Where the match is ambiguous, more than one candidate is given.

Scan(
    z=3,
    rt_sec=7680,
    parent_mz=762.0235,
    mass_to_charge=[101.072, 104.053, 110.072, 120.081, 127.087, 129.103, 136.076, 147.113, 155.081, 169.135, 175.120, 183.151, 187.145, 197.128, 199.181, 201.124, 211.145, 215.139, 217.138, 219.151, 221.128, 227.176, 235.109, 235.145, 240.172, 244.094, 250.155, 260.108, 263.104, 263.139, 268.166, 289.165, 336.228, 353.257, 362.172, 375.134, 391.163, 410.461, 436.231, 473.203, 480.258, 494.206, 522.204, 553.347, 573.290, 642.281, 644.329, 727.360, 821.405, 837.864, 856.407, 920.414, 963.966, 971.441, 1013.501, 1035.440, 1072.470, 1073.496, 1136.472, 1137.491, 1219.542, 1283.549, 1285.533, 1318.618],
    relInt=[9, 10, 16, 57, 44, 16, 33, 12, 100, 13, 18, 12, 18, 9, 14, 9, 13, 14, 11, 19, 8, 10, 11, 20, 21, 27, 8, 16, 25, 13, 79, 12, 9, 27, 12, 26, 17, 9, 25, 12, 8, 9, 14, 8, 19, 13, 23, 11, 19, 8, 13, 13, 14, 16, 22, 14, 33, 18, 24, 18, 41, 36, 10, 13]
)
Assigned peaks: y1+ 175.120, y2+ 289.165, y3+ 436.231, y4+ 573.290, y5+ 644.329, y7+ 920.414, y8+ 1035.440, y9+ 1136.472, y10+ 1283.549, y10++ 642.281, b2+ 155.081, b3+ 268.166, y6-CH4SO+ 727.360, y7-CH4SO+ 856.407, y8-CH4SO+ 971.441, y11-CH4SO+ 1318.618, b3-H2O+ 250.155, a2+ 127.087, a3+ 240.172, int PL-CO 183.151, int LL-CO 199.181, int PL 211.145, int LL 227.176, int DF-CO 235.109, int QD 244.094, int MQ 260.108, int DF 263.104, int DFV 362.172, int MQD 375.134, int QDF 391.163, int MQDF 522.204, imm. Q 101.072, imm. M 104.053, imm. H 110.072, imm. F 120.081
Sequence: GPLLMQDFVFTDEM[+15.9949]AHFNR (prob. 99%)
Modified residues: oxidation on M14; Elemental formula: C102H150N26O30S2; Monoisotopic mass: 2283.0453 Da; Precursor error: +1.5 ppm; Explained intensity: 63%; Bond coverage: 11 of 18; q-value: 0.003; Precursor neutral mass: 2283.049 Da

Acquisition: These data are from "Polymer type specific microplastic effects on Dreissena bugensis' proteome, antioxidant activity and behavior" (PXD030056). The sample was prepared from Dreissena rostriformis bugensis. Proteins were subjected to digestion with trypsin. Instrument | Q Exactive HF-X.